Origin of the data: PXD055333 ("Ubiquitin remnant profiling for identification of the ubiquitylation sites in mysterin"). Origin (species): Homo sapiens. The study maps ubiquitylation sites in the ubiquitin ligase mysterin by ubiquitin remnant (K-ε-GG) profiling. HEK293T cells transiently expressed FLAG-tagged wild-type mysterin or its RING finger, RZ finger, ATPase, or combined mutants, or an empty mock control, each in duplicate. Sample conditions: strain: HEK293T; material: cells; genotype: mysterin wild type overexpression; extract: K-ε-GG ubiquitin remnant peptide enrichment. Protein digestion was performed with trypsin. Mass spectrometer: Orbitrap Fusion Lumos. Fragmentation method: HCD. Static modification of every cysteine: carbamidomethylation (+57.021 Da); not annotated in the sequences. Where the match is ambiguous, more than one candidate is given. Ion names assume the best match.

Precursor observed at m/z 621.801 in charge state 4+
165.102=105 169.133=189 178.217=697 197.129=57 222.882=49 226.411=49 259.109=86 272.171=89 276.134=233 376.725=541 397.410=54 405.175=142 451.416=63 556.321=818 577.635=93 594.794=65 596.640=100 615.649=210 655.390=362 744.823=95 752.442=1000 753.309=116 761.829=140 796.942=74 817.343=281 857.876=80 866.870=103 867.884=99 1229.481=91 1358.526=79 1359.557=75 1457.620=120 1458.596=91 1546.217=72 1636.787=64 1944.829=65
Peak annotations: 272.171 [y(2) +PR] | 556.321 [y(5) +GNI] | 655.390 [y(6) +V] | 752.442 [y(7) +P] | 376.725 [y(7)^2+] | 276.134 [b(2) +FQ] | 405.175 [b(3) +E] | 753.309 [b(11)^2+] | 817.343 [b(12)^2+ +Q] | 866.870 [b(13)^2+ +V] | 259.109 [b(2)-NH3] | 857.876 [b(13)-H2O^2+] | 169.133 [int VP-CO] | 197.129 [int VP]
Interpretation: FQEMK[+114.0429]MQEHSDQVPVGNIPR, highly likely, 90%
PTMs: a diglycine remnant of ubiquitin on K5; Elemental formula: C105H166N32O34S2; Monoisotopic mass: 2483.1686 Da; Share of listed intensity explained: 62%; Bond coverage: 8 of 19; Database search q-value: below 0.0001; Protein: DNA replication licensing factor MCM7 (MCM7, P33993); Position in protein: 232-251; Observed mass: 2483.175 Da; Residues whose order the peaks leave open: F1-Q2, M4-D11, G16-I18, P19-R20